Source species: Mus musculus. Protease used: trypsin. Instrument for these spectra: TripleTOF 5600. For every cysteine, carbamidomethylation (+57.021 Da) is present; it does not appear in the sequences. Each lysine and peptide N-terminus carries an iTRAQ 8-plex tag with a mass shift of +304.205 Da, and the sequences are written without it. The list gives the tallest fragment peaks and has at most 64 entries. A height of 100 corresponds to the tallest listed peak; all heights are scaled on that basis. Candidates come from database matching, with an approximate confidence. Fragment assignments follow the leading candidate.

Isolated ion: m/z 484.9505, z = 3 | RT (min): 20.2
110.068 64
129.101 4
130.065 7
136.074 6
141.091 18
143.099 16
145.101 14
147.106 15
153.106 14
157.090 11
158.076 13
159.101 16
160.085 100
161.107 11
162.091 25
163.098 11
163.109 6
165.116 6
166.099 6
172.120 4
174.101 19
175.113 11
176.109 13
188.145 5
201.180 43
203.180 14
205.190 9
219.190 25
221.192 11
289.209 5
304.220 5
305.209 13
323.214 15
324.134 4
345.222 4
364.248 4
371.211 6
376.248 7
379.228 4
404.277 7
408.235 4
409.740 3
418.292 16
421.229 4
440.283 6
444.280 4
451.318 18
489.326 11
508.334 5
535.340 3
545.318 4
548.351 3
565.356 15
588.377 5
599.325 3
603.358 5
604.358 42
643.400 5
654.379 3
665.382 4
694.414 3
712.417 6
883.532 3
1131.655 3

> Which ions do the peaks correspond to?
y1 +K = 451.318; y2 +G = 508.334; y3 +G = 565.356; y4 +F = 712.417; b1 +L = 418.292; b2 +A = 489.326; b3 +D = 604.358; b4^2 +H = 371.211; y4-H2O = 694.414; Imm-H = 110.068; cleaved tag = 305.209

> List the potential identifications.
LADHFGGK
Estimated probability: 0.99

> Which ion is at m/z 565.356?
It is y3 at m/z 565.356: the last 3 residues (GGK), charge 1+.

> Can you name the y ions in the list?
y1, y2, y3 and y4.